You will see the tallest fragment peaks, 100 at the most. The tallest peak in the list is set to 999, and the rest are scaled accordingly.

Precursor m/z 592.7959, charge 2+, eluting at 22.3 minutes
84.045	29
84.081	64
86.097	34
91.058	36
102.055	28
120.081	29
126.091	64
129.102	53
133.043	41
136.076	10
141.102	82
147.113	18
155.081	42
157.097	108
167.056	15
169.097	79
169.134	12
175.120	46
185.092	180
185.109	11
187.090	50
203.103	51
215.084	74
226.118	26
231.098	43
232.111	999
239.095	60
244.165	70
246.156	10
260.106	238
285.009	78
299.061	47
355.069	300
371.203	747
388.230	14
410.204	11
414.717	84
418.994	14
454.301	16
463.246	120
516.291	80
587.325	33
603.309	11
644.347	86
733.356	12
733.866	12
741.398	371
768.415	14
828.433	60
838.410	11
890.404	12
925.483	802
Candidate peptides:
- C[Carbamidomethyl]VPSPGAGAAAAR - 0.99
PTMs: carbamidomethylation on C1; Calculated mass: 1183.5768 Da; Error: +0.4 ppm; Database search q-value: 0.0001; Taxon: Toxoplasma gondii; Order taken from the database: C1-V2, G8-A9
Peak annotations: a2+ = 232.111; y11+ = 925.483; y9++ = 371.203; y9+ = 741.398; b2+ = 260.106; internal PS = 185.092; y11++ = 463.246; internal PS-CO = 157.097; y8+ = 644.347; y10++ = 414.717; y6+ = 516.291; y10+ = 828.433; y1+ = 175.120; internal PG = 155.081; a1+ = 133.043; y7+ = 587.325; internal PGA = 226.118; y4+ = 388.230; internal PSPGA = 410.204; y2+ = 246.156

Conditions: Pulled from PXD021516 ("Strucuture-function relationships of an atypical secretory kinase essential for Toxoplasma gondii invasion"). Organism of origin: Toxoplasma gondii GT1. The proteins underwent trypsin digestion. Run on Q Exactive Plus.